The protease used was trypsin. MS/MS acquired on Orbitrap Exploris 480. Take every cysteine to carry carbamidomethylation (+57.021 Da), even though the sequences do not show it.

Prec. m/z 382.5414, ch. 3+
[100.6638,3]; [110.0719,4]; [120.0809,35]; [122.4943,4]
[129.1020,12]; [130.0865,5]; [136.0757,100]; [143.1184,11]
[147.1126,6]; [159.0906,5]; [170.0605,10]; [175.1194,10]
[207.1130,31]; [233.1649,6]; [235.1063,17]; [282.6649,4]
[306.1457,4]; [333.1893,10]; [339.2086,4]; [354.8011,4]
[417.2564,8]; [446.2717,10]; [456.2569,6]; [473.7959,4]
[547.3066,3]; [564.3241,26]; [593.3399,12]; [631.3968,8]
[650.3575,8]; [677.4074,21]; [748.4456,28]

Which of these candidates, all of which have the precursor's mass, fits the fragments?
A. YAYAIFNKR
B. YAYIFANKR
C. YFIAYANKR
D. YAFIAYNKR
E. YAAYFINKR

Option A.

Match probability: 0.99
Explained peaks:
* 120.08 = F immonium
* 136.08 = Y immonium
* 175.12 = y1
* 207.11 = a2
* 235.11 = b2
* 282.66 = y4++
* 306.15 = internal AYA
* 339.21 = y5++
* 417.26 = y3
* 456.26 = y7++
* 564.32 = y4
* 677.41 = y5
* 748.45 = y6